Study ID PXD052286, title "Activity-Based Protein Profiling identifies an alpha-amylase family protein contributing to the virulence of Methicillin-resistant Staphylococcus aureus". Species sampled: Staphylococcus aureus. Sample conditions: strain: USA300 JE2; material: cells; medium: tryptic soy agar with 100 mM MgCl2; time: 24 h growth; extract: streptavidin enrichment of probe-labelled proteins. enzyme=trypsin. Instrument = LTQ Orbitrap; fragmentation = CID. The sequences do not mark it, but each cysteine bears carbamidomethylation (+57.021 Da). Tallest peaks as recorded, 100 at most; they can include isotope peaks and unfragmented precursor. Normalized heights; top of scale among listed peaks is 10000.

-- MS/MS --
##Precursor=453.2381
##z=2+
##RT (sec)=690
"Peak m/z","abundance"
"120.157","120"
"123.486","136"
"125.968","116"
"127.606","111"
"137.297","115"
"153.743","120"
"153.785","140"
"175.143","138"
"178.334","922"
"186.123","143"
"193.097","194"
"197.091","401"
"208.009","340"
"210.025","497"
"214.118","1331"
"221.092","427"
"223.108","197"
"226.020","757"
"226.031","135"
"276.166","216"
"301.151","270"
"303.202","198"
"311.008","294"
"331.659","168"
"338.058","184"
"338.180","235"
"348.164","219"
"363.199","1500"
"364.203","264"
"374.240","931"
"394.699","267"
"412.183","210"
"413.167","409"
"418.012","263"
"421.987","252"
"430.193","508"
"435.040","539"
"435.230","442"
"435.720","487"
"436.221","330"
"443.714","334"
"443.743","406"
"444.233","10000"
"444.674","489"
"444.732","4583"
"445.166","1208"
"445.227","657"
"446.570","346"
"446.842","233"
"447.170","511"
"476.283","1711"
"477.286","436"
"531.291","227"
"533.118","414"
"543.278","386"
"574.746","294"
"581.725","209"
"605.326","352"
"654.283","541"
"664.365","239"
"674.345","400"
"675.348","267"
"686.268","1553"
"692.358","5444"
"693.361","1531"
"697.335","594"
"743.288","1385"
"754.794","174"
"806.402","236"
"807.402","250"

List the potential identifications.
VNSEISTR (very strong)

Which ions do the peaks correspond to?
276.166 -> y2, 363.199 -> y3, 476.283 -> y4, 605.326 -> y5, 692.358 -> y6, 806.402 -> y7, 214.118 -> b2, 301.151 -> b3, 430.193 -> b4, 543.278 -> b5, 674.345 -> y6-H2O, 394.699 -> y7-H2O++, 197.091 -> b2-NH3, 412.183 -> b4-H2O, 413.167 -> b4-NH3, 186.123 -> a2, 444.233 -> parent-H2O++, 364.203 -> y3 iso1, 444.732 -> parent-H2O++ iso1, 477.286 -> y4 iso1, 675.348 -> y6-H2O iso1, 693.361 -> y6 iso1

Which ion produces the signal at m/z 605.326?
m/z 605.326 is identified as y5, representing the last 5 residues (EISTR), charge 1+.